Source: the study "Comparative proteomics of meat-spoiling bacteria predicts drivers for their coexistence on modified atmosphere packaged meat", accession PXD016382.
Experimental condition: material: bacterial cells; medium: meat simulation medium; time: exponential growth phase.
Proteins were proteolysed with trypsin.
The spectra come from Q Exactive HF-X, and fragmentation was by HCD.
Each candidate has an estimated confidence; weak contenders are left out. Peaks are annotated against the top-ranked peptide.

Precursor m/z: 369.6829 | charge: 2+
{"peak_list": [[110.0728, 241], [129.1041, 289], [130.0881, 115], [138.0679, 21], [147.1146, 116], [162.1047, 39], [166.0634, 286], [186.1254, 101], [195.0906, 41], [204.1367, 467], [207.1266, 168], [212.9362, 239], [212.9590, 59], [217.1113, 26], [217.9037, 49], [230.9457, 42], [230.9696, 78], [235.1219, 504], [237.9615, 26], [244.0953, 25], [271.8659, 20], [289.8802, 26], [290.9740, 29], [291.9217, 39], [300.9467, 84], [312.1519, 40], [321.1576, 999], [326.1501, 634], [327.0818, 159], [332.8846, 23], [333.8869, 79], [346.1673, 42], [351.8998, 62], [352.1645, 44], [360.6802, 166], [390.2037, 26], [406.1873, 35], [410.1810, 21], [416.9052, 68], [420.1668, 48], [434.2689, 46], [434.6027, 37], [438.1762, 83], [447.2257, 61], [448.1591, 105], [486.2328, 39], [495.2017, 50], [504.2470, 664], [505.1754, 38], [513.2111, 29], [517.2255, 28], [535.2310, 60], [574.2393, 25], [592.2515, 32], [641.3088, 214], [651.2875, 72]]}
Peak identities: 110.0728 [H immonium]; 129.1041 [y1-H2O]; 130.0881 [y1-NH3]; 147.1146 [y1]; 186.1254 [y2-H2O]; 195.0906 [int. HG]; 204.1367 [y2]; 207.1266 [a2]; 217.1113 [b2-H2O]; 235.1219 [b2]; 244.0953 [int. GGE]; 312.1519 [y7-H2O++]; 321.1576 [y7++]; 360.6802 [parent-H2O++]; 390.2037 [y4]; 406.1873 [b5]; 447.2257 [y5]; 486.2328 [y6-H2O]; 504.2470 [y6]; 517.2255 [b6-H2O]; 535.2310 [b6]; 574.2393 [b7-H2O]; 592.2515 [b7]; 641.3088 [y7]
Candidate: PHGGGEGK (prob. 99%)
Mods: none | Molecular formula: C30H47N11O11 | Calculated monoisotopic mass: 737.3457 Da | Bonds covered: 7 of 7 | Precursor neutral mass: 737.351 Da | Peptide ends: one end was not made by the enzyme | Residues whose order the peaks leave open: none